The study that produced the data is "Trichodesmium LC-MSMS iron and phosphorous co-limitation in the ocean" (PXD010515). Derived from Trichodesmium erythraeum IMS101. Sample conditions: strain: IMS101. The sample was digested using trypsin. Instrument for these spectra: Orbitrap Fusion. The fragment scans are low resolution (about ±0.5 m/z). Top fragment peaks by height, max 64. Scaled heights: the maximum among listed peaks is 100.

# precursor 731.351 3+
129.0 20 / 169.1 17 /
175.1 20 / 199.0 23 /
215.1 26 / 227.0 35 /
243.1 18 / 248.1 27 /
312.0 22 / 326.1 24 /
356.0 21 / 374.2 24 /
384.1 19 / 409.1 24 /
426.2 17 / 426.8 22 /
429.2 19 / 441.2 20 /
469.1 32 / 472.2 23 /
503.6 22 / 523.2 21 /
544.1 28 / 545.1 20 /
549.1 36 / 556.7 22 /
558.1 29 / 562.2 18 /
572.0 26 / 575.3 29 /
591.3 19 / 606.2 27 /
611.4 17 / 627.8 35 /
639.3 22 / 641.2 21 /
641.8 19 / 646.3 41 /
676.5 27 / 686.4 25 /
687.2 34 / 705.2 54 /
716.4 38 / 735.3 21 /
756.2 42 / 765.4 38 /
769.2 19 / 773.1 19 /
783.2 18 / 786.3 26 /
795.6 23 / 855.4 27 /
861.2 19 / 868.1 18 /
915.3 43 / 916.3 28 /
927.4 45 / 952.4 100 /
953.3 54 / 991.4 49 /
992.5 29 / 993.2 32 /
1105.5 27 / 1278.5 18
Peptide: KANSASQVEPEVPVDDYDTK - 90%
Modified residues: none
Elemental formula: C93H146N24O37
Calculated monoisotopic mass: 2191.0281 Da
Intensity explained: 29%
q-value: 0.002
From protein: Rho termination factor-like (Tery_0149, Q11A30)
Protein positions: 99-118
Taxon: Trichodesmium erythraeum
Observed mass: 2191.031 Da
Peptide ends: one end was not made by the enzyme
Labelled peaks:
  129.0 y1-H2O
  248.1 y2
  384.1 b4-NH3
  472.2 b5
  562.2 b11-H2O^2
  639.3 y11^2
  641.2 y5
  687.2 b7
  756.2 y6
  769.2 b8-NH3
  786.3 b8
  855.4 y7
  861.2 y15^2
  915.3 b17^2 or b9
  952.4 y8
  953.3 y8 isotope